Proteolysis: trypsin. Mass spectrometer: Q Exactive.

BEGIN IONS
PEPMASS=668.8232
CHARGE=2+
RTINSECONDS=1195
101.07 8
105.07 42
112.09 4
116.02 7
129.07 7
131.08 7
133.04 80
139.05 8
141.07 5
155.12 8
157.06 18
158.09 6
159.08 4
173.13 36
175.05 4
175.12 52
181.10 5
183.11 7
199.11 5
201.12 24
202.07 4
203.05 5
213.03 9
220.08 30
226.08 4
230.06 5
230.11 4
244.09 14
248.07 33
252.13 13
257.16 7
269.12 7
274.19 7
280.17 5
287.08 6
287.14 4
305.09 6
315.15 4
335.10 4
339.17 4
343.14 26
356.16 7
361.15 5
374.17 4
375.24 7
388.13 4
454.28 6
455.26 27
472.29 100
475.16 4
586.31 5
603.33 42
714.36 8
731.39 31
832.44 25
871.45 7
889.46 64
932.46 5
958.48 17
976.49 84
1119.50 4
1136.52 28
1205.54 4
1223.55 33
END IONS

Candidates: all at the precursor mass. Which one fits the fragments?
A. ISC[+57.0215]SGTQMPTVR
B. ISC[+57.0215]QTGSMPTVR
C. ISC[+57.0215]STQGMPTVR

Selected: A, ISC[+57.0215]SGTQMPTVR.

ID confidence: 99%
Ions assigned: 175.12: y1 | 274.19: y2 | 375.24: y3 | 472.29: y4 | 603.33: y5 | 731.39: y6 | 832.44: y7 | 889.46: y8 | 976.49: y9 | 1136.52: y10 | 1223.55: y11 | 201.12: b2 | 361.15: b3 | 158.09: y1-NH3 | 257.16: y2-NH3 | 454.28: y4-H2O | 455.26: y4-NH3 | 586.31: y5-NH3 | 714.36: y6-NH3 | 871.45: y8-H2O | 958.48: y9-H2O | 1119.50: y10-NH3 | 1205.54: y11-H2O | 183.11: b2-H2O | 343.14: b3-H2O | 173.13: a2 | 131.08: int GT-CO | 141.07: int GT-H2O | 159.08: int GT | 181.10: int PT-H2O | 199.11: int PT | 220.08: int SC[+57.0215]-CO | 230.06: int SC[+57.0215]-H2O | 230.11: int TQ | 248.07: int SC[+57.0215] | 269.12: int GTQ-H2O | 287.08: int C[+57.0215]SG-H2O | 287.14: int GTQ | 305.09: int C[+57.0215]SG | 335.10: int SC[+57.0215]S | 374.17: int SGTQ | 101.07: immonium Q | 112.09: immonium R-NH3 | 133.04: immonium C(cam)